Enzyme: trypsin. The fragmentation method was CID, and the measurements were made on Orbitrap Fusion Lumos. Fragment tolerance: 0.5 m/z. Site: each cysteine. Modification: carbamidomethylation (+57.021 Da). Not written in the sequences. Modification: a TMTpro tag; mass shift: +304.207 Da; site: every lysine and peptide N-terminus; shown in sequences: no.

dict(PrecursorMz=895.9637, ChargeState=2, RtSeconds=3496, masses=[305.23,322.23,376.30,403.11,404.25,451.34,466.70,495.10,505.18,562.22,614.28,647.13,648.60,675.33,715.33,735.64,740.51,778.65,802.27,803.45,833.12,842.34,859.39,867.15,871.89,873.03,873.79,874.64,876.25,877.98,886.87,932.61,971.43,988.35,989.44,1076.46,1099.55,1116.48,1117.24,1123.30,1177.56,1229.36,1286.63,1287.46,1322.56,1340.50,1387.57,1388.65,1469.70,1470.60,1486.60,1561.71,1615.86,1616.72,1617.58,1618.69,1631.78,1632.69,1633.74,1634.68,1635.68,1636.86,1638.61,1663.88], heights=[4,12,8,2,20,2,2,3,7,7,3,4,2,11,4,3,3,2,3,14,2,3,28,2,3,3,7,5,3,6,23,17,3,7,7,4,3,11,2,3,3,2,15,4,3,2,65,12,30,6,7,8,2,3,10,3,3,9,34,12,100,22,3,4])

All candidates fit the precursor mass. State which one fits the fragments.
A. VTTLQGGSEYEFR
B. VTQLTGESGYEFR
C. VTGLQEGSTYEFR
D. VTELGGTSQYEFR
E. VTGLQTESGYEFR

C = VTGLQEGSTYEFR. How many b and y ions match? 11 for A, 11 for B, 24 for C, 11 for D and 18 for E.

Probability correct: 0.99
Peaks accounted for: y2 (322.23), a1 (376.30), b1 (404.25), b2 (505.18), b3 (562.22), y4 (614.28), b4 (675.33), y5 (715.33), y6 (802.27), b5 (803.45), y7-NH3 (842.34), y7 (859.39), precursor-H2O 2+ (886.87), b6 (932.61), y8 (988.35), b8 (1076.46), y9 (1116.48), b9 (1177.56), y11 (1286.63), y11 M+1 (1287.46), b10-H2O (1322.56), y12 (1387.57), y12 M+1 (1388.65), b11 (1469.70), b11 M+1 (1470.60), b12 (1616.72)